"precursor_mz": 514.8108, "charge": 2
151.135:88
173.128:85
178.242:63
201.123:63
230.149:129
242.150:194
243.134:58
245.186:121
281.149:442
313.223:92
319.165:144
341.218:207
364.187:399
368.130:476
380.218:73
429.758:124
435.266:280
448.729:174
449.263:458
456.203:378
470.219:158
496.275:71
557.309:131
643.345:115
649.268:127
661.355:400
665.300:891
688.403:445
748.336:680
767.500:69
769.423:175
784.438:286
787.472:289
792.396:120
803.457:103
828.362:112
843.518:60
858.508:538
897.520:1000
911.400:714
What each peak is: y2+ +LL at 245.186, y5+ +KEW at 688.403, y6+ +V at 787.472, y7+ +A at 858.508, y7++ at 429.758, b3+ +GLA at 242.150, b4+ +V at 341.218, b7+ +KEW at 784.438, b8+ +L at 897.520, b8++ at 449.263, a4+ at 313.223, internal KEWL at 557.309
Best candidate: GLAVKEWLL
Est. probability: 0.99
Elemental formula: C50H81N11O12
Precursor error: +0.4 ppm
Intensity explained: 37%
Backbone bonds with an ion: 5 of 8
Protein match: Methylated-DNA--protein-cysteine methyltransferase (MGMT, P16455)
Location: 161-169
Precursor neutral mass: 1027.607 Da
Order not fixed by the main ion series: G1-L2, K5-W7
Another precursor seems to contribute: SLYPSIMM(ox)A, 2+, precursor 514.74. Ions: b2+ at 201.123, b3+ at 364.187, y3+ at 368.130, b6+ at 661.355, y6+ at 665.300, b7+ at 792.396, y7+ at 828.362

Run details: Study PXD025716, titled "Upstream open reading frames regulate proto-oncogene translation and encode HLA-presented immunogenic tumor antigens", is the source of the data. The biological material was derived from Homo sapiens. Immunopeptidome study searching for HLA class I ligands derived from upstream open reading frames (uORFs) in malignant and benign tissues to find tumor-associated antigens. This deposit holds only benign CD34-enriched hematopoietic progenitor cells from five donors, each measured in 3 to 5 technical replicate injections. Sample details: material: CD34-enriched hematopoietic progenitor cells from mobilized blood; clinical group: benign (no hematological malignancy); extract: HLA class I peptides (W6/32 immunoaffinity); method: nano-LC-MS/MS, Orbitrap Fusion Lumos, CID, positive. The samples were not digested with a protease. How were the ions fragmented? By CID.